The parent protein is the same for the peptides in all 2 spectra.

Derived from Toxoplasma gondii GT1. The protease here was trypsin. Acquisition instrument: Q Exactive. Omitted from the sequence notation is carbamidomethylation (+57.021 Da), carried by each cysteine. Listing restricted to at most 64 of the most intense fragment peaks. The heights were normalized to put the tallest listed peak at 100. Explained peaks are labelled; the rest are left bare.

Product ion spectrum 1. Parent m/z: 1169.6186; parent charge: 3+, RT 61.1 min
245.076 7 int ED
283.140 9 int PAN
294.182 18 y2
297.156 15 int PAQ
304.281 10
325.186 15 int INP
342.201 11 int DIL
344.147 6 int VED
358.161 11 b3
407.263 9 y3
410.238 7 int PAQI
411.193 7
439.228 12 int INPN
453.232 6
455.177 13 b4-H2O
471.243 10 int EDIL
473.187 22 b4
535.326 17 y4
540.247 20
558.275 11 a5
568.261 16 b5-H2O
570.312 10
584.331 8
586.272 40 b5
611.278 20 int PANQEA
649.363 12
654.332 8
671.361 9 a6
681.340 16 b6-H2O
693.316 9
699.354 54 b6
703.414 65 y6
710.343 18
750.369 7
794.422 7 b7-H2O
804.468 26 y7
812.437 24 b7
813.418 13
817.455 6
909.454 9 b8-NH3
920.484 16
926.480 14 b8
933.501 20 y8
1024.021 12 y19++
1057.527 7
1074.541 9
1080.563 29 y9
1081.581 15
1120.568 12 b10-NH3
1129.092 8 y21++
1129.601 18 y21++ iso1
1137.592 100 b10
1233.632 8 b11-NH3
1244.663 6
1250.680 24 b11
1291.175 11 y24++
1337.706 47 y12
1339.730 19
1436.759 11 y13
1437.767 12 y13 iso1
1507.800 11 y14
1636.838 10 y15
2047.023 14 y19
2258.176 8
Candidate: EVEDILINPNLPLPANQEAVSLGFETPAQIFK
Assignment confidence: confident, 99%

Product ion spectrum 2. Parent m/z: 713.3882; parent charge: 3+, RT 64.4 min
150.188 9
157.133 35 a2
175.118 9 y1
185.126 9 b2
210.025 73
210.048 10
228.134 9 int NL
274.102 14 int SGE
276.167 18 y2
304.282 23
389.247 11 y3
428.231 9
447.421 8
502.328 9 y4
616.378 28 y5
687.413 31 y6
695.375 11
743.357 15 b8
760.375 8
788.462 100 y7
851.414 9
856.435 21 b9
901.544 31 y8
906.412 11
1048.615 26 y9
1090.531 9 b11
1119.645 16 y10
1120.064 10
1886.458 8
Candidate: AISGEVEGIYAFLTANLLTR
Assignment confidence: confident, 99%

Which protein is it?
GDA1/CD39 (Nucleoside phosphatase) family protein (TGGT1_277720, S7V0B7).

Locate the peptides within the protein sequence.
AISGEVEGIYAFLTANLLTR (415-434), EVEDILINPNLPLPANQEAVSLGFETPAQIFK (634-665).

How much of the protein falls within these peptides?
Sequence coverage: 52/857 residues, 6%.